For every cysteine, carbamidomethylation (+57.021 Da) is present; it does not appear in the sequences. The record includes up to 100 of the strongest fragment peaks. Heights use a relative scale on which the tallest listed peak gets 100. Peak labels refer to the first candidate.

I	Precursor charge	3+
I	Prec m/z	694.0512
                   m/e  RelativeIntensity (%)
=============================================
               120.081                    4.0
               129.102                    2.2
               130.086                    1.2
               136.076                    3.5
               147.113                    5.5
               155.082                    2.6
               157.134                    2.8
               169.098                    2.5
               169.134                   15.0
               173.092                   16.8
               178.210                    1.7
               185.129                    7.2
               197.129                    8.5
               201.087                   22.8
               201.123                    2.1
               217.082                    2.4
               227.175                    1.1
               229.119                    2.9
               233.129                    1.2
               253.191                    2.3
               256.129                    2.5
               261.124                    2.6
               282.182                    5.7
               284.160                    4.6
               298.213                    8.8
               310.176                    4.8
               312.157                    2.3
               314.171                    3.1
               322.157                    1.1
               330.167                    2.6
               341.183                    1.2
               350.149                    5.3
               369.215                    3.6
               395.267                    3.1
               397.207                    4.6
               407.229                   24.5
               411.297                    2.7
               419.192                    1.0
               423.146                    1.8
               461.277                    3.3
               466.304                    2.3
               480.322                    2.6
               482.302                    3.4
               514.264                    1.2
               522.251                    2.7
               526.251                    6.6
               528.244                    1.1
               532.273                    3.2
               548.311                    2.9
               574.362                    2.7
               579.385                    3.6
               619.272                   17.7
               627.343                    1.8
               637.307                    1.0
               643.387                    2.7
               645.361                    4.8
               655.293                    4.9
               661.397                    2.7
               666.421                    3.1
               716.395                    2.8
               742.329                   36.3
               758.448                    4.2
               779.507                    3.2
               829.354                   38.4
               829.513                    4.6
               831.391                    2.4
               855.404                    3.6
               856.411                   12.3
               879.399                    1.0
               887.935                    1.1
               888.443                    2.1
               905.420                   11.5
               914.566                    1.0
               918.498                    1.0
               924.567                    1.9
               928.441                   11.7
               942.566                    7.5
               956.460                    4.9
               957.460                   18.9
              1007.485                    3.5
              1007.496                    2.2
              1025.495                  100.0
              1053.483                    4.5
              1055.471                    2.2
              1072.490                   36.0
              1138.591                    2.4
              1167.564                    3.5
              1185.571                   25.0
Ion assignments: y1-H2O at 129.102 | y1-NH3 at 130.086 | immonium Y at 136.076 | y1 at 147.113 | a2 at 157.134 | b2 at 185.129 | int. SPA at 256.129 | int. PAL at 282.182 | int. PVS at 284.160 | b3 at 298.213 | y2 at 310.176 | int. PVSG at 341.183 | int. SPAL at 369.215 | int. PALI at 395.267 | y3 at 407.229 | b4 at 411.297 | int. YSPA at 419.192 | int. ALLY at 461.277 | y4 at 522.251 | b5 at 574.362 | int. PVSGYD at 619.272 | b6-H2O at 643.387 | b6 at 661.397 | y6 at 742.329 | b7 at 758.448 | a9 at 914.566 | b9-H2O at 924.567 | y8 at 928.441 | b9 at 942.566 | y9-H2O at 1007.485 | y9 at 1025.495 | y10 at 1138.591
Candidate: IALLYSPALIPVSGYDPYK
Match probability: 99%
PTMs: none
Chemical formula: C101H154N20O27
Precursor mass error: +1.2 ppm
Share of listed intensity explained: 46%
Source protein: Proteasome assembly chaperone 2 (LOC113499418, A0A7E5W500)
Position in protein: 47-65
Species: Trichoplusia ni
Precursor neutral mass: 2079.132 Da

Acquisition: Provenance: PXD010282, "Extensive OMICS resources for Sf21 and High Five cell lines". Organisms in this study: Spodoptera frugiperda and Trichoplusia ni. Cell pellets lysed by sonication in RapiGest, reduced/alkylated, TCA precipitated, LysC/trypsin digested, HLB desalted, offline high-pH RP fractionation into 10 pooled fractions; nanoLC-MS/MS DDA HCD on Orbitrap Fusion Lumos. Sample conditions: strain: High Five; material: cells; extract: tryptic peptides, high pH reversed-phase prefractionated; method: MaxQuant Andromeda peak list, HCD FTMS. The protein sample was treated with trypsin for digestion. Fragment m/z values are singly charged equivalents where a charge could be assigned, and as recorded otherwise.